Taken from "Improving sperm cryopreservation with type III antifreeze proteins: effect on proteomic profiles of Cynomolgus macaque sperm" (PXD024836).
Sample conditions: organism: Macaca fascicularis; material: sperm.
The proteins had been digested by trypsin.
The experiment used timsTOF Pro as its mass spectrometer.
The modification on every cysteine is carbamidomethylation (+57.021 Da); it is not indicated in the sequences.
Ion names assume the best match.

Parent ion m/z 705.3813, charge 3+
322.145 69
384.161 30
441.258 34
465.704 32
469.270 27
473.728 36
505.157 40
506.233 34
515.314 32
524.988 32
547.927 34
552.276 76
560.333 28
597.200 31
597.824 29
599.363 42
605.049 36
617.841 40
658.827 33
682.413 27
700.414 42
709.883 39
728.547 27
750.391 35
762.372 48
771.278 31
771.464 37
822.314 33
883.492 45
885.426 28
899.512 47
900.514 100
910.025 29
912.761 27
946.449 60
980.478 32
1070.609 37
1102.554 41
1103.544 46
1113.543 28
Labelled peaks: 599.36 (y5), 700.41 (y6), 771.46 (y7), 899.51 (y8), 322.15 (b3), 946.45 (b9), 473.73 (b9²⁺), 1102.55 (b11), 682.41 (y6-H2O), 441.26 (y8-H2O²⁺)
Assignment: SPHLPGLEDVGIQATPLELK [90%]
Mods: none; Theoretical neutral mass: 2113.1419 Da; Mass error: -9.4 ppm; Bond coverage: 7 of 19; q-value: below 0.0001; Measured neutral mass: 2113.122 Da; Residues the ladder does not order: S1-H3, L4-D9, V10-G11, P16-K20